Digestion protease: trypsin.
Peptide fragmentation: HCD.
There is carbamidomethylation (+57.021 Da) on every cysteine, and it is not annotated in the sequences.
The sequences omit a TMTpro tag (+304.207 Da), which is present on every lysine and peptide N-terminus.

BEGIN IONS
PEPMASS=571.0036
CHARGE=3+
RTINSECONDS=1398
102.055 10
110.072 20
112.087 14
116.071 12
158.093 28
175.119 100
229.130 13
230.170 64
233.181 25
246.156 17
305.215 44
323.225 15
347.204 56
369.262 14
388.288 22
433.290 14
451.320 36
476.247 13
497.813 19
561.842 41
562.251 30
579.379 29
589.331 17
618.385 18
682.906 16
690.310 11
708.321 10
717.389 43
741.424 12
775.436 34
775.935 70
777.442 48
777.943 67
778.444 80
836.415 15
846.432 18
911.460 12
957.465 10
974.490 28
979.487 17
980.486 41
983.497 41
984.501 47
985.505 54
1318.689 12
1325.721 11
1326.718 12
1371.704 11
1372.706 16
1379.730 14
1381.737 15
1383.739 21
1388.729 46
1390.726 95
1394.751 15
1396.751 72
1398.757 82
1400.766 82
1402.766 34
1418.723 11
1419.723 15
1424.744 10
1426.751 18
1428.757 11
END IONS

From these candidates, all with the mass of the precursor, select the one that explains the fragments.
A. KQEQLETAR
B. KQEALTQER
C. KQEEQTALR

A. The number of matched b and y ions is 14 for A, 7 for B and 7 for C.

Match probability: 99%
Ion assignments:
ion	m/z
imm E	102.055
imm R-NH3	112.087
y_1-NH3	158.093
y_1	175.119
y_2-NH3	229.130
y_2	246.156
intact tag	305.215
y_3	347.204
b_1++	369.262
b_2++	433.290
y_4	476.247
b_3++	497.813
b_4++	561.842
y_5	589.331
b_5++	618.385
b_6++	682.906
y_6	717.389
y_7	846.432
y_8-NH3	957.465
y_8	974.490